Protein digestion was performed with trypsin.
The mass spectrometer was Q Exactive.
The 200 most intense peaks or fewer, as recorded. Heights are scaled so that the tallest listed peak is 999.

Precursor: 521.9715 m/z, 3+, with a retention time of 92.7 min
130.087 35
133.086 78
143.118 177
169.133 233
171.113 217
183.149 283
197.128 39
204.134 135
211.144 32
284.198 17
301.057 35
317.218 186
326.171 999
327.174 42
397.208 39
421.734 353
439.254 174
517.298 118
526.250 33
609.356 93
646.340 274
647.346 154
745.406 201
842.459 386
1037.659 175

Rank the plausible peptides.
1. VALPLDIPVEAELGK (confidence 0.99)

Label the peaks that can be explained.
mz,ion
204.13,y2
317.22,y3
517.30,y5
646.34,y6
745.41,y7
842.46,y8
421.73,y8++
171.11,b2
284.20,b3
609.36,b6
130.09,y1-NH3
143.12,a2
169.13,internal PV-CO
183.15,internal LP-CO
197.13,internal PV
211.14,internal LP
326.17,internal PLD
397.21,internal PVEA
439.25,internal LPLD
526.25,internal PVEAE
327.17,internal PLD 13C
647.35,y6 13C

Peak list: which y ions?
y2, y3, y5, y6, y7 and y8.

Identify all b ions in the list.
b2, b3 and b6.

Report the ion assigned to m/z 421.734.
At m/z 421.734: y8++, corresponding to the last 8 residues (PVEAELGK), charge 2+.

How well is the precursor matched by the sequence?
A theoretical m/z of 521.9713 puts the error at +0.5 ppm.